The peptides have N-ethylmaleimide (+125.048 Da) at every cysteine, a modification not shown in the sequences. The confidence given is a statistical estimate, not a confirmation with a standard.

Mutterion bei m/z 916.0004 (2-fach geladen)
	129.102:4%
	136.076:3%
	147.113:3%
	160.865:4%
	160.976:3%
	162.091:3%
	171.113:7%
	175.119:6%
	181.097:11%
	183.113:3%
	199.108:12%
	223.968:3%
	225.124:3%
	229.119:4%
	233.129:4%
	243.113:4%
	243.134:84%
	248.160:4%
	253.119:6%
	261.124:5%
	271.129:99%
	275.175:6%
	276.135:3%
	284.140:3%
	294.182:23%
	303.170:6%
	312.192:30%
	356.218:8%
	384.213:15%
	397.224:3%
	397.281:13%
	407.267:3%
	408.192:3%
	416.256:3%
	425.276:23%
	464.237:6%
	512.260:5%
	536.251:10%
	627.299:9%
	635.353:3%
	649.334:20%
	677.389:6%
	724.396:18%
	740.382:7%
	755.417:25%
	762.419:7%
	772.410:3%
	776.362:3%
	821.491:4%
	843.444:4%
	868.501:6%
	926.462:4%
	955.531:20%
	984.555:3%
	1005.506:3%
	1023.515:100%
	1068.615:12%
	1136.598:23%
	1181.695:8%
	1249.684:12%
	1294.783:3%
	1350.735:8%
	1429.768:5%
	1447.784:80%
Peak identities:
129.102  y1-H2O
136.076  imm Y
147.113  y1
171.113  internal-PT-CO
181.097  internal-PT-H2O
199.108  internal-PT
243.134  a2
248.160  y2
253.119  b2-H2O
271.129  b2
284.140  internal-PW
294.182  internal-LPT-H2O
312.192  internal-LPT
356.218  a3
384.213  b3
397.224  internal-LPW
425.276  internal-LLPT
464.237  y4
512.260  y8 2+
627.299  y5
677.389  b6-H2O
724.396  y12 2+
740.382  y6
776.362  internal-PWLYSE
926.462  y7
1005.506  y8-H2O
1023.515  y8
1136.598  y9
1249.684  y10
1350.735  y11
1429.768  y12-H2O
1447.784  y12
Best match: [Acetyl]-DLLPTLLPWLYSETK, 80% or something unlisted, 20%
Neutral mass: 1829.986 Da

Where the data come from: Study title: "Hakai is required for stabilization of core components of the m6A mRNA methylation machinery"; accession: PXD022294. The sample was sourced from Drosophila melanogaster. Sample details: strain: S2R+; material: cells; genotype: control knockdown (lacZ dsRNA). Digestion of the proteins employed trypsin. MS2 spectra: HCD, acquired on Q Exactive Plus.